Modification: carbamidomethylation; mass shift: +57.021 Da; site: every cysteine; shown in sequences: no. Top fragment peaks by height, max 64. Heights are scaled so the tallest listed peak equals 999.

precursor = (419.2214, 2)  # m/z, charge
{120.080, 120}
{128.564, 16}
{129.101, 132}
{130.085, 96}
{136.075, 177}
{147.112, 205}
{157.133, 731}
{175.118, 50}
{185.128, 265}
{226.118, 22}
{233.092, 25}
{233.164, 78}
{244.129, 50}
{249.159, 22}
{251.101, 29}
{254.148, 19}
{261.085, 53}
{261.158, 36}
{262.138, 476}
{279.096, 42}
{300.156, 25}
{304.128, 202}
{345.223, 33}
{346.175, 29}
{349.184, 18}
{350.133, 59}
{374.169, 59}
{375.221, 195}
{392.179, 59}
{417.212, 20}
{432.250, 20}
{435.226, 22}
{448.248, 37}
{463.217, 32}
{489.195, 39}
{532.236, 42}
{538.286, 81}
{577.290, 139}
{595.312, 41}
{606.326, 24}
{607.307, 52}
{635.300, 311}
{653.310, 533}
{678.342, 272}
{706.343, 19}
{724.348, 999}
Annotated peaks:
129.101,y1-H2O
130.085,y1-NH3
136.075,imm Y
147.112,y1
157.133,a2
185.128,b2
251.101,internal DY-CO
279.096,internal DY
300.156,b3
350.133,internal ADY
374.169,internal YVE-H2O
375.221,y3
392.179,internal YVE
463.217,b4
538.286,y4
635.300,y5-H2O
653.310,y5
706.343,y6-H2O
724.348,y6
Top hit: LADYVEK, secure
Modifications: none
Formula: C38H60N8O13
Calculated mass: 836.4280 Da
Mass error: +0.3 ppm
Bonds covered: 5 of 6
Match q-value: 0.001
Organism: Caenorhabditis elegans
Precursor neutral mass: 836.428 Da
Order not shown by the fragments: V5-E6

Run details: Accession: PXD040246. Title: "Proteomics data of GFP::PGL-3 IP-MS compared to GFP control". The analysed material came from Caenorhabditis elegans. Experimental condition: material: embryos; treatment: heat stress (26 °C); extract: GFP-Trap immunoprecipitation. The protease used was trypsin. Instrument: Orbitrap Exploris 480, HCD.